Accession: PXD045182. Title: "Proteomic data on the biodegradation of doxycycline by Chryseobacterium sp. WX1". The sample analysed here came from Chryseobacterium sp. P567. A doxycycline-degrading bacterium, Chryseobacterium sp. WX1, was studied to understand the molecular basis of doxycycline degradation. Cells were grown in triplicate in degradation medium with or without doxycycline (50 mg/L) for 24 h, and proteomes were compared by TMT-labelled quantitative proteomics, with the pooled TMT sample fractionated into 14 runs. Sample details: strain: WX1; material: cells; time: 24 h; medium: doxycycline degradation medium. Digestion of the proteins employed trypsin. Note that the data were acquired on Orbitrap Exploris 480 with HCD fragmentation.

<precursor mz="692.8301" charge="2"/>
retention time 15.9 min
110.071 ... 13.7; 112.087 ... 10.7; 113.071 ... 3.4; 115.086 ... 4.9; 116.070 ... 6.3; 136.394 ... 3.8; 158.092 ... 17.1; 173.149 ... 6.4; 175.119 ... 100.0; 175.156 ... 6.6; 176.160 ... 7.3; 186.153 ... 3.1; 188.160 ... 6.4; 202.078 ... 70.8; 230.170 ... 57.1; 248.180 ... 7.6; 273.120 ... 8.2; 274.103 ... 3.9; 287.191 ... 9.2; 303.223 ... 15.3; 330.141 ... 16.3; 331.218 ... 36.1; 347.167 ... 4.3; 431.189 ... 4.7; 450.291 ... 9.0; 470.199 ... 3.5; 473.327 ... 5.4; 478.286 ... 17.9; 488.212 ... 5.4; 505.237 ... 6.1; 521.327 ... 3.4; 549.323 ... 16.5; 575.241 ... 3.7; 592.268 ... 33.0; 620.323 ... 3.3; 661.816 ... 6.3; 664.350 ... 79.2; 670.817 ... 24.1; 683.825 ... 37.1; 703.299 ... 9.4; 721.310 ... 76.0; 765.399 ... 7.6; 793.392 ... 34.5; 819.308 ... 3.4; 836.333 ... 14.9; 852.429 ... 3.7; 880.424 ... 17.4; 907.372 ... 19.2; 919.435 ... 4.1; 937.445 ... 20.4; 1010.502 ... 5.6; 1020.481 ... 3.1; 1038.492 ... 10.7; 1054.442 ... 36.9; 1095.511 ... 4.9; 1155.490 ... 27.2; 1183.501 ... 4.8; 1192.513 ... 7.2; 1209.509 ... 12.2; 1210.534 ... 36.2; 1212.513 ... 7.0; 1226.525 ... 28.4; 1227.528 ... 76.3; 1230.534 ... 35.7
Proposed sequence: [TMT6plex]-TFADESGTGDR (near certain, 99%)
Modified residues: a TMT 6/10/11-plex tag on the N-terminus; Chemical formula: C54[13C]4H90N15[15N]O23; Precursor mass error: -0.9 ppm; Stretches of unproven order: none
Labelled peaks:
| m/z | ion |
|---|---|
| 175.119 | y1 |
| 664.350 | b4 |
| 721.310 | y7 |
| 230.170 | cleaved tag |
| 683.825 | precursor-H2O++ |
| 1054.442 | y10 |
| 1210.534 | b10 |
| 331.218 | b1 |
| 793.392 | b5 |
| 592.268 | y6 |
| 937.445 | b7 |
| 907.372 | y9 |
| 478.286 | b2 |
| 880.424 | b6 |
| 158.092 | y1-NH3 |
| 549.323 | b3 |
| 330.141 | y3-NH3 |
| 303.223 | a1 |
| 836.333 | y8 |
| 1038.492 | b8 |
| 112.087 | Imm-R-NH3 |
| 703.299 | y7-H2O |
| 450.291 | a2 |
| 273.120 | y2-NH3 |
| 765.399 | a5 |
| 505.237 | y5 |
| 1010.502 | a8 |
| 488.212 | y5-NH3 |
| 1095.511 | b9 |
| 431.189 | y4-NH3 |
| 347.167 | y3 |
| 919.435 | b7-H2O |
| 274.103 | ESG internal |
| 852.429 | a6 |
| 575.241 | y6-NH3 |
| 819.308 | y8-NH3 |
| 521.327 | a3 |
| 1020.481 | b8-H2O |